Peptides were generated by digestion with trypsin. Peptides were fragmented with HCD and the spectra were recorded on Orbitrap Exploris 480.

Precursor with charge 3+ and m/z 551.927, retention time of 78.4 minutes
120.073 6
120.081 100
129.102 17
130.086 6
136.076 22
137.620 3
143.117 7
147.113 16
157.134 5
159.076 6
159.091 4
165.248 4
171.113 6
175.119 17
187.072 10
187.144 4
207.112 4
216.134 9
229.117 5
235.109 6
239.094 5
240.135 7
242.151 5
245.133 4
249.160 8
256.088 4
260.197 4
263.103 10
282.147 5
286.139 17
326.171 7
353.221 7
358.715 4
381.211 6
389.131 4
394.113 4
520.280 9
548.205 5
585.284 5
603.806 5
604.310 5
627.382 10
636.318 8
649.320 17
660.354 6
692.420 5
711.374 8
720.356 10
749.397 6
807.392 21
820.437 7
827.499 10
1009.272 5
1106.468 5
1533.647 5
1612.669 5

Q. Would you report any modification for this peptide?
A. No modifications to list.

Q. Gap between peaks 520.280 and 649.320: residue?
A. The gap amounts to 129.040; the matching residue is glutamate (E) at residue mass 129.043.

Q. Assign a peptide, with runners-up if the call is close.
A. EGVIADFDSAEEMIK
Posterior probability: 0.99
Other possibilities: none close

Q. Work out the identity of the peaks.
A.
- y1 +K, 147.11
- y2 +I, 260.20
- y4 +EM, 520.28
- y5 +E, 649.32
- y6 +A, 720.36
- y7 +S, 807.39
- b2 +EG, 187.07
- b3 +V, 286.14
- b6 +IAD, 585.28
- y1-H2O, 129.10
- y1-NH3, 130.09
- b4-H2O, 381.21
- a2, 159.08
- internal DF-CO, 235.11
- internal MI, 245.13
- internal DF, 263.10
- imm. F, 120.08

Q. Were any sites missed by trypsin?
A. Missed cleavages: none.